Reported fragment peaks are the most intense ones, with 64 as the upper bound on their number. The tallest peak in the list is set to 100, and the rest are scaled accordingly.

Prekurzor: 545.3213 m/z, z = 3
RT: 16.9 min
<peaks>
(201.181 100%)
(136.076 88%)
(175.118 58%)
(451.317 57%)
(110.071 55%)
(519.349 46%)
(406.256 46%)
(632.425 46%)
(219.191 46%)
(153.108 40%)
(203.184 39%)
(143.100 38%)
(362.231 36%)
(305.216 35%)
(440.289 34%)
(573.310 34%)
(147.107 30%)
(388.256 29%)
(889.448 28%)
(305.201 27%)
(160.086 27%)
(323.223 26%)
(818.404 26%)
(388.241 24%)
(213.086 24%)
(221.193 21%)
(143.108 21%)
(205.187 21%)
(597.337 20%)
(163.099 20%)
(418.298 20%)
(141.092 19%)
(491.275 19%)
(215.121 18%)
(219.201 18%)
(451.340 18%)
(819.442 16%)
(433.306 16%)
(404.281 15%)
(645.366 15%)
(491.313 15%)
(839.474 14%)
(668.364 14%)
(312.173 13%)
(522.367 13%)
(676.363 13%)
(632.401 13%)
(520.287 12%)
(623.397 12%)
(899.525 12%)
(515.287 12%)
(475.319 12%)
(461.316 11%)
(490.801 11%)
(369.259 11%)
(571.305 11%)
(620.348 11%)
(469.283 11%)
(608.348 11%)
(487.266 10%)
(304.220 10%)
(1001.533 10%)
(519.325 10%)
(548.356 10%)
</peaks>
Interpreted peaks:
mz,ion
175.12,y1 +R
573.31,y5
818.40,y8 +SSA
889.45,y9 +A
406.26,b1 +[+304.2054]-T
519.35,b2 +I
632.43,b3 +I
Best candidate: [+304.2054]-TIILASSAGQVNR
Posterior probability: 99%
Modifications: an iTRAQ 8-plex tag on the N-terminus
Chemical formula: C63[13C]7H124N21[15N]O22
Error: -2.8 ppm
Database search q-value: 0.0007
Protein: L-ascorbate oxidase (Ahy_A08g037718, A0A445BRK8)
Residues: 380-392
Organism: Arachis hypogaea
Order taken from the database: S6-A8, G9-N12

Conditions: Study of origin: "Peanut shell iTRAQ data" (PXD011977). This one is from Arachis hypogaea. Experimental condition: run type: fraction series; material: shell; extract: high-pH reversed-phase peptide fraction; itraq channels: mixed treatment conditions. Digestion: trypsin. Instrument for these spectra: TripleTOF 5600.